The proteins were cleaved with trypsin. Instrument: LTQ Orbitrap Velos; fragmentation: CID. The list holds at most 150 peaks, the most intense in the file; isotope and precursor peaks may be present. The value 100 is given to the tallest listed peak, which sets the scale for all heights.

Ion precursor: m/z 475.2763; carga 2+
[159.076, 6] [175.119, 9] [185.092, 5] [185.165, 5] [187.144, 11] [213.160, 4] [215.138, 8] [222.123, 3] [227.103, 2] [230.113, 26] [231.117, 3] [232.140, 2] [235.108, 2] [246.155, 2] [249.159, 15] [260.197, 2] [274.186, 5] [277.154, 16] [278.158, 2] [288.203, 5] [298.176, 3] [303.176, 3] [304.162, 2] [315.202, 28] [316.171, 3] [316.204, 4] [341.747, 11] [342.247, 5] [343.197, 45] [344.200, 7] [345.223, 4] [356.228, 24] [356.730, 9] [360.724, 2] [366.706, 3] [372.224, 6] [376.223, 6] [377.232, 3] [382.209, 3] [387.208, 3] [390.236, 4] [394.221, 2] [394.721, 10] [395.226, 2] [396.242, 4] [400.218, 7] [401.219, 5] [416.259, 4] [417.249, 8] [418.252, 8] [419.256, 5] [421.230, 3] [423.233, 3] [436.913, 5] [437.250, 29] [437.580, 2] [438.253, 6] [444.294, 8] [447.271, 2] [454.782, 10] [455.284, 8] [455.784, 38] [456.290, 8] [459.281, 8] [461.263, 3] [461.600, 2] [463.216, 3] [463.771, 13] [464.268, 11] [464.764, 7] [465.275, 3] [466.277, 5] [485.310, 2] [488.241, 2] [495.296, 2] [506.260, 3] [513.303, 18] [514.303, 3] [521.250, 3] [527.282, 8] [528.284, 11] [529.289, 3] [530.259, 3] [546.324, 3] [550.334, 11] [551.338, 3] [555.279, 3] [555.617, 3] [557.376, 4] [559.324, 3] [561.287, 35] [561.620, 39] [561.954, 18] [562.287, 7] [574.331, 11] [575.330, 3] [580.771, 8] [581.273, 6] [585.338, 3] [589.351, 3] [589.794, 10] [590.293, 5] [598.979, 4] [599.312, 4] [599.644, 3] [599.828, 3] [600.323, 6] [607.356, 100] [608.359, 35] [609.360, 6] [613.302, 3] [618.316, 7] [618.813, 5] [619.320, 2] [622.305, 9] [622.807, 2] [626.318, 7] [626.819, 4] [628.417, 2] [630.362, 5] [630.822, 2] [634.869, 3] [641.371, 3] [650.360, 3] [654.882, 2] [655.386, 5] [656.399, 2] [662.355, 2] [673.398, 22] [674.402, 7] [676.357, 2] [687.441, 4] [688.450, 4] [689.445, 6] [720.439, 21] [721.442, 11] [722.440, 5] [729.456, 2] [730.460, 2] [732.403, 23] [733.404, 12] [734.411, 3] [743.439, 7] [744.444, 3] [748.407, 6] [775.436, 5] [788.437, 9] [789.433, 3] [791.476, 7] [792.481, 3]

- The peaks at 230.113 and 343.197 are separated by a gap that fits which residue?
  The observed gap, 113.084, agrees with the residue mass of leucine or isoleucine (L/I), 113.084.

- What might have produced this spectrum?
  TGAIGIYVR (0.99)

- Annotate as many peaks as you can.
  607.356 -> y5+; 343.197 -> b4+; 608.359 -> y5+ isotope; 437.250 -> y3+; 315.202 -> a4+; 230.113 -> b3+; 720.439 -> y6+; 513.303 -> b6+; 721.442 -> y6+ isotope; 550.334 -> y4+; 175.119 -> y1+; 344.200 -> b4+ isotope; 400.218 -> b5+; 791.476 -> y7+; 159.076 -> b2+; 376.223 -> int(IYV); 609.360 -> y5+ 2nd isotope; 438.253 -> y3+ isotope; 372.224 -> a5+; 274.186 -> y2+; 722.440 -> y6+ 2nd isotope; 775.436 -> b8+; 316.204 -> a4+ isotope; 396.242 -> y7++; 514.303 -> b6+ isotope; 382.209 -> b5-H2O+; 792.481 -> y7+ isotope; 231.117 -> b3+ isotope; 551.338 -> y4+ isotope; 360.724 -> y6++; 485.310 -> a6+; 495.296 -> b6-H2O+

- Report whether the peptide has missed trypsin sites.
  Missed sites: 0.